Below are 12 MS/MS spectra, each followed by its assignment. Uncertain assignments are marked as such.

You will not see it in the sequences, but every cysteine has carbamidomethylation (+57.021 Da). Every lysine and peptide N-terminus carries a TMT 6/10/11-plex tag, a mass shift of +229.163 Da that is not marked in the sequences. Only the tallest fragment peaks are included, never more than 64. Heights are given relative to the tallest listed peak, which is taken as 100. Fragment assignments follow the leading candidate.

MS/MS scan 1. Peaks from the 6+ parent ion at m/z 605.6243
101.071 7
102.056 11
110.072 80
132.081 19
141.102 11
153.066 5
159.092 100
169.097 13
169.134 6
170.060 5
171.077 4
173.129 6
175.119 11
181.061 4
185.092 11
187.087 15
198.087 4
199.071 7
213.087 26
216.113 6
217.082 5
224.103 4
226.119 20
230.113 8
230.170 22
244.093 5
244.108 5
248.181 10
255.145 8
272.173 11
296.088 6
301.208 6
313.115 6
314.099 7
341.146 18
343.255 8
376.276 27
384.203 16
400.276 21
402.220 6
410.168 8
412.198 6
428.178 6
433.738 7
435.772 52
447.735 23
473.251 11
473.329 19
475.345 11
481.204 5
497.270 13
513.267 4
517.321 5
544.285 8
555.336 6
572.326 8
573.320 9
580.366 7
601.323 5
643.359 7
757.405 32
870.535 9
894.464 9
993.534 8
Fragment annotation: -
Suggested sequence: no reliable match

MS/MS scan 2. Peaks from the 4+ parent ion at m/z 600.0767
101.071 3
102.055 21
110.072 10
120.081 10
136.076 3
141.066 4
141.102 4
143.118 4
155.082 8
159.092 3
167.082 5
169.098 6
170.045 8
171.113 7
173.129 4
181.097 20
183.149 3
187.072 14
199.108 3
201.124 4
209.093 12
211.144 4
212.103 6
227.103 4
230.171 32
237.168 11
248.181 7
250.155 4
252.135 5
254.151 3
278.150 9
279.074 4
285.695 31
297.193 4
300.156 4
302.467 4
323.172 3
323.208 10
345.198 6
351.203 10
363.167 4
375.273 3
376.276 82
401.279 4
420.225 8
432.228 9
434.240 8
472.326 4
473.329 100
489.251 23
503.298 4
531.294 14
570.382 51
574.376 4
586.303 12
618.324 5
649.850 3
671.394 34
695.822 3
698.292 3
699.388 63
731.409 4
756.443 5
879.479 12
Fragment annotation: -
Suggested sequence: no reliable match

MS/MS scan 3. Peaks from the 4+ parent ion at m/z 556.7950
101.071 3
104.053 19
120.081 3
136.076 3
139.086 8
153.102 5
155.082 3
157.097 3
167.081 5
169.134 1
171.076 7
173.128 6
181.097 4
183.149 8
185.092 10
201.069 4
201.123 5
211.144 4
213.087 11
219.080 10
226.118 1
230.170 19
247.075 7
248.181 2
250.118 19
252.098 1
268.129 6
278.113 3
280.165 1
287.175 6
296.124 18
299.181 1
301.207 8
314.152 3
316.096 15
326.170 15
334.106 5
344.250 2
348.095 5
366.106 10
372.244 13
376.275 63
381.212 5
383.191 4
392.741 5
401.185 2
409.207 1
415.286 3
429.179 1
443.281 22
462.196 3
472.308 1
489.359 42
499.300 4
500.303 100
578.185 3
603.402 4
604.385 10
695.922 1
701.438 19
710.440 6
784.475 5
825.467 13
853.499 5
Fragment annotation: -
Suggested sequence: no peptide assigned

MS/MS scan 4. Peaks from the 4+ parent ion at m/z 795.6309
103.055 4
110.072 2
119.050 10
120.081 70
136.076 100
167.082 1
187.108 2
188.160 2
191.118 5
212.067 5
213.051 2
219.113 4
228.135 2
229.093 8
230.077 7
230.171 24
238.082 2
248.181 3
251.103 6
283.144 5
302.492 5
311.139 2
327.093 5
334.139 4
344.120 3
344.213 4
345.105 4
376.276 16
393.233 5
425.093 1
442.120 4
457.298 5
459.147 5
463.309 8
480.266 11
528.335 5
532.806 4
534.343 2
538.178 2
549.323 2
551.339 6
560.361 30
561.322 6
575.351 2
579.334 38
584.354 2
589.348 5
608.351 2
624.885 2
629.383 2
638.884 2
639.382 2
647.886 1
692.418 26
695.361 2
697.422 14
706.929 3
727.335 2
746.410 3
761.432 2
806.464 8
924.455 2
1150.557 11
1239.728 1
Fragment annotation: -
Suggested sequence: unassigned

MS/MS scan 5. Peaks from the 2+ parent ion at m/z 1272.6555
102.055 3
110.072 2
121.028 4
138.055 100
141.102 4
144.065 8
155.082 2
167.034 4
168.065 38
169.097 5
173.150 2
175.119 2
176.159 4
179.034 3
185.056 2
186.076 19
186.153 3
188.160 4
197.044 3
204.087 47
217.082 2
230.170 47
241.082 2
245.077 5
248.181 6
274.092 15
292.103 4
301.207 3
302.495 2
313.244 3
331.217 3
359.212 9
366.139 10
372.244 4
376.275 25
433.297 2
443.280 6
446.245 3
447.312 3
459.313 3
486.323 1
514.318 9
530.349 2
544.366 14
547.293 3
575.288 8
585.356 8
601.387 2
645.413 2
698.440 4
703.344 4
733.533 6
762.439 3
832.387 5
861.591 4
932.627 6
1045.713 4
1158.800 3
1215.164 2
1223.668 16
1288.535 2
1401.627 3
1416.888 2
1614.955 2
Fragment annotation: 230.170 whole tag; 376.275 y1; 1223.668 precursor-H3PO4++; 359.212 b1; 575.288 b3; 733.533 y2; 932.627 y4; 832.387 b5; 1045.713 y5; 703.344 b4; 861.591 y3; 331.217 a1; 102.055 imm E; 446.245 b2; 547.293 a3; 1401.627 b10-H3PO4; 1158.800 y6; 1416.888 y8; 1614.955 y10-H3PO4; 1288.535 b9-H3PO4
Suggested sequence: ESEQES(+79.97)EEEILAQKK, 99%

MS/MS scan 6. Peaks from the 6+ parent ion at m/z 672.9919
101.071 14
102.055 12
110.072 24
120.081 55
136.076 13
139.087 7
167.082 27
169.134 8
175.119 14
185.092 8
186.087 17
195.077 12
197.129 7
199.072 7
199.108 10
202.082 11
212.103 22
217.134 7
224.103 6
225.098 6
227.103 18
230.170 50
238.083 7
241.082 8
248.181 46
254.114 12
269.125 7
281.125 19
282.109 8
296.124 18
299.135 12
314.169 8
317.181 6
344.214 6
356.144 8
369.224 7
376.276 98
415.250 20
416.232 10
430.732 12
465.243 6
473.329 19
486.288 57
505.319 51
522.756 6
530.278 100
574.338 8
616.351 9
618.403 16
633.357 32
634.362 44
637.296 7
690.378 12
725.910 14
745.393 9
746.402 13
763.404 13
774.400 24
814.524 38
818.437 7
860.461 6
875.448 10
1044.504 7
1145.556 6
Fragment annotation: -
Suggested sequence: not identified

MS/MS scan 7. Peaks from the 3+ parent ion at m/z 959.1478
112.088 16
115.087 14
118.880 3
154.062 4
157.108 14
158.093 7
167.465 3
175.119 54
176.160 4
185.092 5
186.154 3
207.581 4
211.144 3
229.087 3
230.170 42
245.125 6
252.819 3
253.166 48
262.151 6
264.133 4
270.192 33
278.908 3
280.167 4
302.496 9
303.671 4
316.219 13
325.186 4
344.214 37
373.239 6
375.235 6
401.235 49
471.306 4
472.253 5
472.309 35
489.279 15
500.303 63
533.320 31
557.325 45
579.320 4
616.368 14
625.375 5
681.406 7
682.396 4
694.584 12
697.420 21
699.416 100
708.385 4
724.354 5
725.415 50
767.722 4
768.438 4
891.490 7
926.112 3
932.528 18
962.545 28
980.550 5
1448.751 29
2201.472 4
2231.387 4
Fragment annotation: 699.416 y6; 500.303 b3; 175.119 y1; 725.415 b6; 401.235 b2; 557.325 b4; 230.170 whole tag; 344.214 b1; 472.309 a3; 270.192 internal-LR; 1448.751 b13-H3PO4; 962.545 y9-H3PO4; 697.420 a6; 112.088 imm R-NH3; 489.279 y4; 157.108 y1-H2O; 616.368 y11-H3PO4++; 316.219 a1; 158.093 y1-NH3; 681.406 y6-H2O; 891.490 b8-H3PO4; 262.151 y2; 373.239 a2; 375.235 y3; 245.125 y2-NH3; 472.253 y4-NH3; 768.438 y7-H3PO4; 325.186 internal-PIN; 682.396 y6-NH3; 708.385 b6-NH3; 211.144 internal-PI
Suggested sequence: NGVGPAPS(+79.97)LSELDLRPPS(+79.97)PINLSR, 65%; alternatively NGVGPAPSLS(+79.97)ELDLRPPS(+79.97)PINLSR, 35%

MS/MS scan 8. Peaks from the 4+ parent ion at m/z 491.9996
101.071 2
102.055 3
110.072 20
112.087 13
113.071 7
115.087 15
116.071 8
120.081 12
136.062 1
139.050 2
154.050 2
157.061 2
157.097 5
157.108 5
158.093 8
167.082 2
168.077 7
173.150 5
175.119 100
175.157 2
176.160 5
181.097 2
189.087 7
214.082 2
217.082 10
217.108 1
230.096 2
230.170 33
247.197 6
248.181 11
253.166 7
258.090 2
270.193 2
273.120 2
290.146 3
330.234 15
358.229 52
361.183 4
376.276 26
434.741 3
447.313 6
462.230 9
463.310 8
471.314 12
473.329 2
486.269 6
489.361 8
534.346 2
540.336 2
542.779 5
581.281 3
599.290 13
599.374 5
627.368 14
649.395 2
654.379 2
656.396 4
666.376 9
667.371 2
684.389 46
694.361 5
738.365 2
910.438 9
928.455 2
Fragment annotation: 175.119 y1; 358.229 b1; 684.389 b5-H3PO4; 230.170 whole tag; 110.072 imm H; 330.234 a1; 627.368 b4-H3PO4; 599.290 y5; 112.087 imm R-NH3; 471.314 b2; 217.082 internal-SE; 462.230 y4; 158.093 y1-NH3; 189.087 internal-SE-CO; 486.269 internal-SEIR; 157.108 y1-H2O; 157.097 internal-GV; 542.779 y9++; 361.183 y3; 102.055 imm E; 290.146 y2; 434.741 y7++; 581.281 y5-H2O; 738.365 y6-NH3; 273.120 y2-NH3; 540.336 b3-H3PO4; 101.071 imm Q; 270.193 internal-IR; 181.097 y3++
Suggested sequence: QLS(+79.97)SGVSEIRHTADR, 60%; alternatively QLSS(+79.97)GVSEIRHTADR, 35%

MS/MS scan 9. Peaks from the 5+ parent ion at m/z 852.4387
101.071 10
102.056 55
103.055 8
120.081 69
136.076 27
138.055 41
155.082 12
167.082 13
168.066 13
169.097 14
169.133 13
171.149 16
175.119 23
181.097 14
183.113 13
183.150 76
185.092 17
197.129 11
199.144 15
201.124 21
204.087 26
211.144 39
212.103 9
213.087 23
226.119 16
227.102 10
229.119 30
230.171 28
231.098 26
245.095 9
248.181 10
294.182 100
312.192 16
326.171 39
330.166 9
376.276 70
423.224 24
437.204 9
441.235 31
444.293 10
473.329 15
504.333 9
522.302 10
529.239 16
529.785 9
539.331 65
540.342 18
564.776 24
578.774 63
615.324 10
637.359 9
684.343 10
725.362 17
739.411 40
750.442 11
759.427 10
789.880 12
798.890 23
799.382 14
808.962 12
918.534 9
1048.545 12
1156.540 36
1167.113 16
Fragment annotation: -
Suggested sequence: unknown

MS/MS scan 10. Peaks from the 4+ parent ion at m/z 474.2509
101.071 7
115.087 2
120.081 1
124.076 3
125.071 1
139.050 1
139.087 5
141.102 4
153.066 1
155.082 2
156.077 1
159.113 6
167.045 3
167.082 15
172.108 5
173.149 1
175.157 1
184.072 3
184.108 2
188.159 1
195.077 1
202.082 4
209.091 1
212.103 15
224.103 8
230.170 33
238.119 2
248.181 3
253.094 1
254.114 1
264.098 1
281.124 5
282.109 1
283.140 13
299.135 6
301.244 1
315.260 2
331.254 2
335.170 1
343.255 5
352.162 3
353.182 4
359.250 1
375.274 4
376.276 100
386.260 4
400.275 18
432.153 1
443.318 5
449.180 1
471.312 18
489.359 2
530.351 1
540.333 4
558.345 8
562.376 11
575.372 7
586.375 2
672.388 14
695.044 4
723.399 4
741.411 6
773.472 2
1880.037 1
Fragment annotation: 376.276 y1; 230.170 whole tag; 400.275 b2; 471.312 b3; 212.103 internal-PN; 672.388 b5; 283.140 internal-PGQ; 562.376 y3; 558.345 b4; 101.071 imm Q; 299.135 internal-PNS; 741.411 b6-H3PO4; 281.124 internal-PNS-H2O; 343.255 b1; 443.318 a3; 540.333 b4-H2O; 202.082 internal-SN; 184.072 internal-SN-H2O; 155.082 internal-PG; 184.108 internal-PN-CO; 315.260 a1; 773.472 y5; 359.250 y1-NH3; 530.351 a4
Suggested sequence: LGASNS(+79.97)PGQPNSVK, 99%

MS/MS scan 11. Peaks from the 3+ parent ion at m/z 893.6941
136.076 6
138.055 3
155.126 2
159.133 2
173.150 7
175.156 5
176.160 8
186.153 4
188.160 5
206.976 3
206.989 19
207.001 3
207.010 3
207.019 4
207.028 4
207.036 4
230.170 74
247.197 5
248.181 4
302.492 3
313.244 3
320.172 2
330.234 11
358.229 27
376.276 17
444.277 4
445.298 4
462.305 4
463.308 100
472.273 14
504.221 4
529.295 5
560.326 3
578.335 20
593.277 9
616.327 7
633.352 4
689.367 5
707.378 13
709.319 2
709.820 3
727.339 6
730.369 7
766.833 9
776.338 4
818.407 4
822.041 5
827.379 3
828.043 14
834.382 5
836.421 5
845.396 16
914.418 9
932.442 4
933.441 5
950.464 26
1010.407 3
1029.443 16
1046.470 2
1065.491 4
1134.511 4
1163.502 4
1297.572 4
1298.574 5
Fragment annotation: -
Suggested sequence: unidentified

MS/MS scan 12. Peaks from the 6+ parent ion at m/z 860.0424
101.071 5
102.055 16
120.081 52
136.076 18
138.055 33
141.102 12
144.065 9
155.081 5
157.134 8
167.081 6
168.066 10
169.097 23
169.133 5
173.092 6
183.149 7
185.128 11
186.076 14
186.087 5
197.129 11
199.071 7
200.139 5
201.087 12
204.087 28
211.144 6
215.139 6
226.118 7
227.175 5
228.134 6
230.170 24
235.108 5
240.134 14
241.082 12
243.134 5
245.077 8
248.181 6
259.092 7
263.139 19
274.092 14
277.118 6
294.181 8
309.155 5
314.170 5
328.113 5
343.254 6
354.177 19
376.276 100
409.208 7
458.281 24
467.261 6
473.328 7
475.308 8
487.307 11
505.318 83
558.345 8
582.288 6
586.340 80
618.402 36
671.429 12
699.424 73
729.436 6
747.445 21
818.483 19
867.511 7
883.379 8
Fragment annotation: -
Suggested sequence: not identified

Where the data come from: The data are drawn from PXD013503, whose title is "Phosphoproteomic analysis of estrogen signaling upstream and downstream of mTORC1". Organism of origin: Homo sapiens. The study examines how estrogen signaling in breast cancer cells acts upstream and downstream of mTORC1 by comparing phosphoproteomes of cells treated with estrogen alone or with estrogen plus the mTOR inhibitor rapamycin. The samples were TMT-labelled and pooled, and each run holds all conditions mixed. These spectra were measured on Q Exactive.